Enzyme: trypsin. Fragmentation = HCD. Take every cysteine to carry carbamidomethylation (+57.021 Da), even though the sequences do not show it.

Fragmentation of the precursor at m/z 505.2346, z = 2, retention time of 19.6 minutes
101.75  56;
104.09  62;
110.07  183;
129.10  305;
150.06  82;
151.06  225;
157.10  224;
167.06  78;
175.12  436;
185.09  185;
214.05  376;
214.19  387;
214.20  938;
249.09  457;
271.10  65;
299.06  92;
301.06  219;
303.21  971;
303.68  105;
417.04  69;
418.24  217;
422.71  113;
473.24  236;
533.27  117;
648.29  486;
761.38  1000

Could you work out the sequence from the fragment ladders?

The precursor's neutral mass is 1008.455 Da, given m/z 505.2346 and charge 2+.

Reading the y ions from the C-terminus, with water plus a proton (19.018) as the start:
y1 175.12: +156.10 = R
y2 303.21: +128.09 = K
y3 418.24: +115.03 = D
y4 533.27: +115.03 = D
y5 648.29: +115.02 = D
y6 761.38: +113.09 = L/I
Subtracting the last y ion from MH+: 248.08 = tentatively M(+15.99) + T, order unknown

Partial sequence: <gap 248.08>LDDDKR. I and L are not distinguished.

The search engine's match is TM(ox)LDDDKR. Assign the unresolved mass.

Gap 248.08 -> TM(ox) (248.083)
Whole peptide: calculated 1008.455 Da, measured 1008.455.

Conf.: 99%
Interpreted peaks: 175.12 = y1 | 303.21 = y2 | 418.24 = y3 | 533.27 = y4 | 648.29 = y5 | 761.38 = y6 | 249.09 = b2 | 185.09 = b2-CH4SO | 473.24 = parent-CH4SO^2